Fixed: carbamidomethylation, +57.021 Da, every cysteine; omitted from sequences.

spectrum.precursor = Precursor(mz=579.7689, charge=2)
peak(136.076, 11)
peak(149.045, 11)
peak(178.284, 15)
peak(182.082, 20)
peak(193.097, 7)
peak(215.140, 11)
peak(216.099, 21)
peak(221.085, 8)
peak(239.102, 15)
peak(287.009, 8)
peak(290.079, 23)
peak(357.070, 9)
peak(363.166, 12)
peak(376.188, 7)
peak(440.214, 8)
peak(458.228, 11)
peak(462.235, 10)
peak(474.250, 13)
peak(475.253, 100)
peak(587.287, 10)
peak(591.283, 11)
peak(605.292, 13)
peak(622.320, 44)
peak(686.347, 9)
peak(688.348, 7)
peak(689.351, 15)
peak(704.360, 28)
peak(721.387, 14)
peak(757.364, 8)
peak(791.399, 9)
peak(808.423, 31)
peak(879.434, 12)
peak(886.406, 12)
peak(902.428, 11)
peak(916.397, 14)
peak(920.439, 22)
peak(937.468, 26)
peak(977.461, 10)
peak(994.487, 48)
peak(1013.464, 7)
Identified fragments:
c4	475.253
c9	994.487
c5	622.320
c7	808.423
b6	704.360
c8	937.468
b8	920.439
internal-SQ	216.099
y1	182.082
y2	239.102
c6	721.387
y8	916.397
b5	605.292
internal-SQF	363.166
b4	458.228
a2	215.140
b8-H2O	902.428
Y immonium	136.076
internal-SQFV	462.235
b5-H2O	587.287
b9	977.461
b6-H2O	686.347
b7	791.399
b4-H2O	440.214
z9	1013.464
Matches:
1. EISQFVSEGY, probability 99%
Calculated mass: 1157.5241 Da | Mass error: -0.7 ppm | Share of listed intensity explained: 76% | Bond coverage: 8 of 9 | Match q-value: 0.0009 | From protein: DNA repair protein SWI5 homolog (SWI5, Q1ZZU3) | Protein's organism: Homo sapiens

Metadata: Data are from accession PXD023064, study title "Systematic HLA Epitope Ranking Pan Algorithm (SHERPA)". Sample origin: Homo sapiens. Keep in mind that nobody digested this sample with a protease before measuring it. Which instrument and fragmentation? Orbitrap Fusion Lumos and EThcD.